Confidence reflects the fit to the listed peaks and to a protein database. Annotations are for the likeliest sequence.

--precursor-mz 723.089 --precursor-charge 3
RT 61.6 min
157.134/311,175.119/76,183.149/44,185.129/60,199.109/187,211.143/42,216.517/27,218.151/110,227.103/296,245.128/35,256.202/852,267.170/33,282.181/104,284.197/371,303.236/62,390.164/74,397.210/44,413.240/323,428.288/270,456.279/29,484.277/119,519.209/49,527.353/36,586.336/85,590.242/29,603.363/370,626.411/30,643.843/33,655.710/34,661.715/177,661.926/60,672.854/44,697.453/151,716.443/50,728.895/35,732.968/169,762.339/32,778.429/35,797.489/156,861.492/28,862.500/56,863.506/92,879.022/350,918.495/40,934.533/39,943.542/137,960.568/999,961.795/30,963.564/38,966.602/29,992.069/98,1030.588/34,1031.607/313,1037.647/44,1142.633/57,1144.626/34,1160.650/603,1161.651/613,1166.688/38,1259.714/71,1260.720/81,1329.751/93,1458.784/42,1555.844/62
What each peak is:
y16++	879.022
a2	157.134
y4	428.288
y18+++	661.715
y14++	732.968
y15++	797.489
y17++	943.542
y2	218.151
b3	282.181
y18++	992.069
PEY internal	390.164
y12++	661.926
b2	185.129
PEYE internal	519.209
y17-H2O++	934.533
y5	527.353
b12++	643.843
y11++	626.411
PEYEA internal	590.242
b16-H2O++	861.492
Sequence: LAPEYEAAATRLK[Propionyl]GIVPLAK
Conf.: 85%
Modifications: propionylation on K13
Formula: C100H167N25O28
Calculated mass: 2166.2412 Da
Explained intensity: 26%
Bonds covered: 11 of 19
Source protein: Protein disulfide-isomerase A3 (PDIA3, P30101)
Residues: 63-82
Species: Homo sapiens
Observed mass: 2166.245 Da
Order not shown by the fragments: L1-A2, T10-L12, K13-I15, P17-L18, A19-K20

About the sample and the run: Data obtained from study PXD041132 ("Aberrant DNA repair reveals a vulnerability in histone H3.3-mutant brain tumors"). Source organism: Homo sapiens. The sample: strain: U2OS; material: cells (histone gel bands from total extract). Enzyme used for proteolysis: trypsin. Acquired on Q Exactive HF with HCD.